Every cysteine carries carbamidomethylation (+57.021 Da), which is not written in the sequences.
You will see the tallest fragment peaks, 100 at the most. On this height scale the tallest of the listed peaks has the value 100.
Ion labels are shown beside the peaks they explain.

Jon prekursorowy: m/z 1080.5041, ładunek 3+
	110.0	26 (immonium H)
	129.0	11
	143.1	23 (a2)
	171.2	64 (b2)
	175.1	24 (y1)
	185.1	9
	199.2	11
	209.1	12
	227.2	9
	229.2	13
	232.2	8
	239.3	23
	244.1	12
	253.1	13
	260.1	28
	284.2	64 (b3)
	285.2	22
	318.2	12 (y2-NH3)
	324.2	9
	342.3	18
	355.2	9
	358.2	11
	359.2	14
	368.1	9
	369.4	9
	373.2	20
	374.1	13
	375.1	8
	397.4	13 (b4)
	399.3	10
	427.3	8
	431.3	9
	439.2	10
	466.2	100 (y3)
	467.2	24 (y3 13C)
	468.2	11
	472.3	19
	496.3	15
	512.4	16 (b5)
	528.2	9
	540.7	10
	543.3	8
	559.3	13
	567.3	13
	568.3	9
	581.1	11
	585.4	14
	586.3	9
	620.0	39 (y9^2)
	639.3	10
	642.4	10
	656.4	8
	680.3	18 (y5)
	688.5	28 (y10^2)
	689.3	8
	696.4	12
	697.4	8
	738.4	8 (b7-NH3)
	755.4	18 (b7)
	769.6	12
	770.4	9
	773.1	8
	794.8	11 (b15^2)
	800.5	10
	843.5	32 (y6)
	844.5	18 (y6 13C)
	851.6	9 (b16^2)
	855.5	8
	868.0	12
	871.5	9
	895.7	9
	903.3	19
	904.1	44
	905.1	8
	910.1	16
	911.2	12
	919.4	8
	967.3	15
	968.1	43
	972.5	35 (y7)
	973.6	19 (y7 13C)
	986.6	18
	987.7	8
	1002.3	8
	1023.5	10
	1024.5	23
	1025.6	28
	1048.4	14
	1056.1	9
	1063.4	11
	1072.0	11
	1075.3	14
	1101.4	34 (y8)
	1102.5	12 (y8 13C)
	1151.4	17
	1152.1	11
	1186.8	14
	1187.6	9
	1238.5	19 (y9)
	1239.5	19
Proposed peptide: VAILDENIAHDDKPGLYHHEEYVDMCR (99%)
Modifications: only the fixed ones | Formula: C140H211N39O46S2

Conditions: Taxon: Salmonella phage SPN3US. Experimental condition: material: cells; medium: M9CA medium with glucose. Digest: trypsin. MS/MS acquired on Orbitrap Fusion Lumos. MS2 resolution: low (0.5 m/z tolerance).